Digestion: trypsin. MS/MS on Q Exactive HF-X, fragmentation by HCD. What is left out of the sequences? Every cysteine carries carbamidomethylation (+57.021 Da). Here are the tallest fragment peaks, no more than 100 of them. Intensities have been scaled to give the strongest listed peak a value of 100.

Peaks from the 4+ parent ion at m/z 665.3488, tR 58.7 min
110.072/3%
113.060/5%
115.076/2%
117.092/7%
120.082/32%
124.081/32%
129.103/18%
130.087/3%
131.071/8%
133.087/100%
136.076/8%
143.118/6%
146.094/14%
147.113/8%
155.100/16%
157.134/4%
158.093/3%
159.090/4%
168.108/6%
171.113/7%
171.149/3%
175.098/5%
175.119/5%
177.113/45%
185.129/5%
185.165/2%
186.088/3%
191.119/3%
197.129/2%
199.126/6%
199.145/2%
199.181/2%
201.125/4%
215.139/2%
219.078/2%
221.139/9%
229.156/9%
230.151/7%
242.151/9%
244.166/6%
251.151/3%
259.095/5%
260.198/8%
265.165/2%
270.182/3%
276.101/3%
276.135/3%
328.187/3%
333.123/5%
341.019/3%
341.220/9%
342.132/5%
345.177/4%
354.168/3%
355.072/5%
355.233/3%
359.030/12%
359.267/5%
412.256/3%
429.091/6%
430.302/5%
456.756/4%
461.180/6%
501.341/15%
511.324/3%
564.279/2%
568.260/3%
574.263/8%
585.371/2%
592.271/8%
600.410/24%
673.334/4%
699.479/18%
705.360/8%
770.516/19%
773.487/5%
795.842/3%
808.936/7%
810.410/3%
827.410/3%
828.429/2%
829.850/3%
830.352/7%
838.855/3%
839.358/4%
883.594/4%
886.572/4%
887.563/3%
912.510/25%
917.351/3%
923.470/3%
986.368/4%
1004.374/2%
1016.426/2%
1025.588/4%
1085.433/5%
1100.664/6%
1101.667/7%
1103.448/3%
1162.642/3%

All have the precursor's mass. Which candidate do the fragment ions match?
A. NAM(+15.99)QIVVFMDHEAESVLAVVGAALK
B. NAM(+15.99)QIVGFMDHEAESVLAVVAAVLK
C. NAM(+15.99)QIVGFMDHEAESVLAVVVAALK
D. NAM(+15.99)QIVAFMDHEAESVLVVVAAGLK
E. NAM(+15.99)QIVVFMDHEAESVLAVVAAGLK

Choice B (NAM(+15.99)QIVGFMDHEAESVLAVVAAVLK). Compare the matched b and y ions: 8 for A, 15 for B, 13 for C, 8 for D and 8 for E.

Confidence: 99%
Fragment assignments: 110.072: imm. H, 120.082: imm. F, 129.103: y1-H2O, 130.087: y1-NH3, 147.113: y1, 158.093: a2, 186.088: b2, 242.151: internal-VAA, 260.198: y2, 270.182: internal-IVG, 333.123: b3, 341.220: internal-QIV, 355.233: internal-AAVL, 359.267: y3, 430.302: y4, 461.180: b4, 501.341: y5, 574.263: b5, 600.410: y6, 673.334: b6, 699.479: y7, 770.516: y8, 829.850: b15-H2O++, 830.352: b15-NH3++, 838.855: b15++, 839.358: b15++ isotope, 883.594: y9